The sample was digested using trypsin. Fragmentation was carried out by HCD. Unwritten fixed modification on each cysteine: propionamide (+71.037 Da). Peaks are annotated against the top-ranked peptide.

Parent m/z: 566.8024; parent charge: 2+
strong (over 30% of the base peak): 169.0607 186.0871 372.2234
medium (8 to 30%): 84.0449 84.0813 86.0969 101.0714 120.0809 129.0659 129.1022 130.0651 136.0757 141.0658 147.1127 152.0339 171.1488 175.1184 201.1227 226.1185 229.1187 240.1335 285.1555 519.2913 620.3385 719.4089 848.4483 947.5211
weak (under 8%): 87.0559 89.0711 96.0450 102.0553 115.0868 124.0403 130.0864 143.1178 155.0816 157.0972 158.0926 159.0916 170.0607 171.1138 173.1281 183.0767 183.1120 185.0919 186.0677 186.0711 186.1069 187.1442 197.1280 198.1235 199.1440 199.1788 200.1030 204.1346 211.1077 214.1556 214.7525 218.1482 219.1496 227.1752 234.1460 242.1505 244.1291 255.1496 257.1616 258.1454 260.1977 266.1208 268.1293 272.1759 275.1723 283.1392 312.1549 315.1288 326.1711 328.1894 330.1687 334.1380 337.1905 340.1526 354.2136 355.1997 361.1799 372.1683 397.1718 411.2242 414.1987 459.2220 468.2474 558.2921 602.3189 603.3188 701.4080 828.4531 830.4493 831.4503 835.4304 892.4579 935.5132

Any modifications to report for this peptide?
No modifications to list.

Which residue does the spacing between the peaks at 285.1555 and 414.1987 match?
The separation is 129.0432, consistent with glutamate (E) at residue mass 129.0426.

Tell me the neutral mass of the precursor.
M = (m/z − 1.00728) × 2 = 1131.590 Da.

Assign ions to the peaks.
147.1127 (y1 +K); 275.1723 (y2 +Q); 372.2234 (y3 +P); 519.2913 (y4 +F); 620.3385 (y5 +T); 719.4089 (y6 +V); 848.4483 (y7 +E); 947.5211 (y8 +V); 186.0871 (b2 +GQ); 285.1555 (b3 +V); 414.1987 (b4 +E); 129.1022 (y1-H2O); 130.0864 (y1-NH3); 258.1454 (y2-NH3); 354.2136 (y3-H2O); 355.1997 (y3-NH3); 603.3188 (y5-NH3); 169.0607 (b2-NH3); 268.1293 (b3-NH3); 397.1718 (b4-NH3); 158.0926 (a2); 257.1616 (a3); 558.2921 (prec-NH3²⁺); 173.1281 (internal-VT-CO); 183.1120 (internal-VT-H2O); 198.1235 (internal-PQ-CO); 201.1227 (internal-VT); 211.1077 (internal-VE-H2O); 226.1185 (internal-PQ); 229.1187 (internal-VE); 312.1549 (internal-EVT-H2O); 328.1894 (internal-VEV); 330.1687 (internal-EVT); 84.0449 (imm. E-H2O); 84.0813 (imm. K-NH3); 101.0714 (imm. Q); 102.0553 (imm. E); 120.0809 (imm. F)

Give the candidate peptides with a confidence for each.
GQVEVTFPQK
Chance of being right: 0.99

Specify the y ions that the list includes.
y1, y2, y3, y4, y5, y6, y7 and y8.

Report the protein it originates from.
2Fe-2S ferredoxin-type domain-containing protein (PANT1444_LOCUS5283, A0A7S0EBW5, Phaeocystis antarctica), residues 88 to 97.